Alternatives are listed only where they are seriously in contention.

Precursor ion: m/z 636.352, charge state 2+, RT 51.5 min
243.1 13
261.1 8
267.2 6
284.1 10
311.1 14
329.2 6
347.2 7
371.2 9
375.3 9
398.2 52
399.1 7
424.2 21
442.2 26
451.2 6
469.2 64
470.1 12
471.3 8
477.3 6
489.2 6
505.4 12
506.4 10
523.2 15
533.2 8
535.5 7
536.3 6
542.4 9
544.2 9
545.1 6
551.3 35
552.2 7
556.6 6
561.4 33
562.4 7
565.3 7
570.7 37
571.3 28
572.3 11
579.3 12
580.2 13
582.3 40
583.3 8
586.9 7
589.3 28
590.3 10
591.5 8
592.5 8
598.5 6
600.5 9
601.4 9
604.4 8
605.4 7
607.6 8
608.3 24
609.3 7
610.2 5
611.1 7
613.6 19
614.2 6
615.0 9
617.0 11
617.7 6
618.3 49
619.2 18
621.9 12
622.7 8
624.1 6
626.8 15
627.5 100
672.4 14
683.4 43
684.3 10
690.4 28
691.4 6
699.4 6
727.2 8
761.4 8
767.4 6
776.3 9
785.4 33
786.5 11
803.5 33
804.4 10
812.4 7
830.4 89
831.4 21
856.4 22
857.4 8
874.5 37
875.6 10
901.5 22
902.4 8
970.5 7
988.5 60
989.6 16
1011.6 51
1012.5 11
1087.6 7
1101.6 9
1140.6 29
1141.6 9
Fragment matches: y2 +EL = 261.1, y3 +H = 398.2, y4 +A = 469.2, y5 +I = 582.3, y6 +T = 683.4, y7 +F = 830.4, y8 +A = 901.5, y9 +S = 988.5, y10 +I = 1101.6, y10²⁺ = 551.3, b3 +GLI = 284.1, b4 +S = 371.2, b5 +A = 442.2, b6 +F = 589.3, b7 +T = 690.4, b8 +I = 803.5, b9 +A = 874.5, b10 +H = 1011.6, b11 +E = 1140.6, b11²⁺ = 570.7, y2-H2O = 243.1, y5-NH3 = 565.3, y7-H2O = 812.4, y9-H2O = 970.5, b3-NH3 = 267.2, b5-H2O = 424.2, b6-H2O = 571.3, b7-H2O = 672.4, b8-H2O = 785.4, b9-H2O = 856.4, prec-H2O²⁺ = 627.5, y3 iso1 = 399.1, y4 iso1 = 470.1, b6-H2O iso1 = 572.3, y5 iso1 = 583.3, b6 iso1 = 590.3, y6 iso1 = 684.3, b7 iso1 = 691.4, b8-H2O iso1 = 786.5, b8 iso1 = 804.4, y7 iso1 = 831.4, b9-H2O iso1 = 857.4, b9 iso1 = 875.6, y8 iso1 = 902.4, y9 iso1 = 989.6, b10 iso1 = 1012.5, b11 iso1 = 1141.6
Peptide: GLISAFTIAHEL (99%)
Chemical formula: C59H94N14O17
Calculated monoisotopic mass: 1270.6921 Da
Matched intensity: 68%
Backbone bonds with an ion: 10 of 11
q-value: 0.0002
Termini: one end was not made by the enzyme
Order taken from the database: G1-L2

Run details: Experimental condition: run type: standard; material: synthetic tryptic peptide pool. The measurements used Orbitrap Fusion ETD as the mass spectrometer and CID for fragmentation. Expect fragment mass errors of up to 0.5 m/z. Material: synthetic peptides.